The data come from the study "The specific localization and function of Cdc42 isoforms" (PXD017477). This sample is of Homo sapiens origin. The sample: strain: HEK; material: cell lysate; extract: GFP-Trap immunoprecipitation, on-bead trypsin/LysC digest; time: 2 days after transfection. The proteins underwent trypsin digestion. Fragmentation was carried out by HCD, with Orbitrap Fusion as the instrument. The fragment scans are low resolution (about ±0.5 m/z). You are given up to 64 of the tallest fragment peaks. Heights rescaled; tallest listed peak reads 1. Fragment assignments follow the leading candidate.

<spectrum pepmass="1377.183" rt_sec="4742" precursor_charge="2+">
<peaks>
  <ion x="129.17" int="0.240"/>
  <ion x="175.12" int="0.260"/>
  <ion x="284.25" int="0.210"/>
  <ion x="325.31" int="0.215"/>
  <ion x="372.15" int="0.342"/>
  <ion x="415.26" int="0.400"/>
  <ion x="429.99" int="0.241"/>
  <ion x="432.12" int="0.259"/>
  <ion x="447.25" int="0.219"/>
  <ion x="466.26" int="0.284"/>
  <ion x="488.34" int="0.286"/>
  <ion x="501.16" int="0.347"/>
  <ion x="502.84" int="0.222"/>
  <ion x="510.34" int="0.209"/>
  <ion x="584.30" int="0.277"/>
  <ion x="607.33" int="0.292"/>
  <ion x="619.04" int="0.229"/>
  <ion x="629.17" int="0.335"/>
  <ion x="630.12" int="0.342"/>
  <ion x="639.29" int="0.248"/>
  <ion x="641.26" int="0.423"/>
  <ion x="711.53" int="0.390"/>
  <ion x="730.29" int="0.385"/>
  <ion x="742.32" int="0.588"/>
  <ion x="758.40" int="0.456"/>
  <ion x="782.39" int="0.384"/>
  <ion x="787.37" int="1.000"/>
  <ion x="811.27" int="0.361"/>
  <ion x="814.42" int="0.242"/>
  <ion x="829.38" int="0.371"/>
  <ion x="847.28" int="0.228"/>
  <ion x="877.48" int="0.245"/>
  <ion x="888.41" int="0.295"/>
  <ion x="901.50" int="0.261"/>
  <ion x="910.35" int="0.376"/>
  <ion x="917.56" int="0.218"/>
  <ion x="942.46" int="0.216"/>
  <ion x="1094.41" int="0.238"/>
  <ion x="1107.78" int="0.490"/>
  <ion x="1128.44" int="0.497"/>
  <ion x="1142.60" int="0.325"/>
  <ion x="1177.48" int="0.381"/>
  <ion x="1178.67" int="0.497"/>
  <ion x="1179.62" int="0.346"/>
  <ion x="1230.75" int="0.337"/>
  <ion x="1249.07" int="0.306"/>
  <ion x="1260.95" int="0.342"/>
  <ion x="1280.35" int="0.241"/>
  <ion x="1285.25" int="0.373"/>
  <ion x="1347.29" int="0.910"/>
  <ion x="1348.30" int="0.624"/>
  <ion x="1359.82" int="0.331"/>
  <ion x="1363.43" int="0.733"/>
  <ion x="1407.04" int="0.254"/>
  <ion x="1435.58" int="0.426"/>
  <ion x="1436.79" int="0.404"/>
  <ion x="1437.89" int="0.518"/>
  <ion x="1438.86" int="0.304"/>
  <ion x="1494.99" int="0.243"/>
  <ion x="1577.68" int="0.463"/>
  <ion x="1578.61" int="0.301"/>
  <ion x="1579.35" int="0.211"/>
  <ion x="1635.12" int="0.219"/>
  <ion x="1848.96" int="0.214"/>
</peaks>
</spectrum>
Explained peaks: y2+ = 284.25 | y3+ = 447.25 | y5+ = 711.53 | y6+ = 782.39 | y9+ = 1107.78 | y10+ = 1178.67 | y12+ = 1363.43 | y14+ = 1577.68 | y17+ = 1848.96 | y1-H2O+ = 129.17 | y7-H2O+ = 901.50 | b7-NH3+ = 888.41 | a7+ = 877.48 | y10+ M+1 = 1179.62 | y14+ M+1 = 1578.61
First choice: YTLNNWLATVTLGQAGMHATYYHK, high, 90%
Modified residues: none | Calculated mass: 2752.3432 Da | Cleavages seen: 9 of 23 | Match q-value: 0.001 | Protein's organism: Homo sapiens | Order taken from the database: Y1-L7, A8-V10, T11-L12, G13-Q14, G16-H18, T20-Y21, H23-K24